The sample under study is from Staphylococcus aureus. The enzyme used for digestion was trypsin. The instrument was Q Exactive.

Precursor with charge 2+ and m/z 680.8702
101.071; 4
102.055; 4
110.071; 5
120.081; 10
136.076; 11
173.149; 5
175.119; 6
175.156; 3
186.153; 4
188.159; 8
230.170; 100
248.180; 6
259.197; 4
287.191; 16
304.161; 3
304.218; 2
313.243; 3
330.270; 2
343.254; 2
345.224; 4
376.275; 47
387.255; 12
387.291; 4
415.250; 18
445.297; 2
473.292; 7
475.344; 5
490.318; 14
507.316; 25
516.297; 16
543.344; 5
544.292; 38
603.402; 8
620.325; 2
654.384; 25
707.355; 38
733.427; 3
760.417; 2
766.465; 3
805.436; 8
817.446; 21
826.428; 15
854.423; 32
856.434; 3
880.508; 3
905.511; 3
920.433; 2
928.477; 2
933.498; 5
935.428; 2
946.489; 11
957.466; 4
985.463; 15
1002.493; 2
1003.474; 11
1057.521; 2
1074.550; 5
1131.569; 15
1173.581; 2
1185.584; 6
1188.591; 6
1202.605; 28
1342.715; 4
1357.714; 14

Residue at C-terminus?
Lysine, K.

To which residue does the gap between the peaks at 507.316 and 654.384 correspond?
Subtraction gives 147.068, which matches the residue mass of phenylalanine (F) (147.068).

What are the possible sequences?
(tmt)-GQEYFMK(tmt)
Reliability: firm, 99%
Runners-up: -

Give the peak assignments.
y1 (376.28); y2 (507.32); y3 (654.38); y4 (817.45); y5 (946.49); y6 (1074.55); b1 (287.19); b2 (415.25); b3 (544.29); b4 (707.36); b5 (854.42); b6 (985.46); y5-H2O (928.48); y6-NH3 (1057.52); a1 (259.20); a2 (387.26); a3 (516.30); a5 (826.43); a6 (957.47); Q immonium (101.07); E immonium (102.06); F immonium (120.08); Y immonium (136.08); tag ion (230.17)

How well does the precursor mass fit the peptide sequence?
We calculate m/z 680.8704, so the error is -0.3 ppm.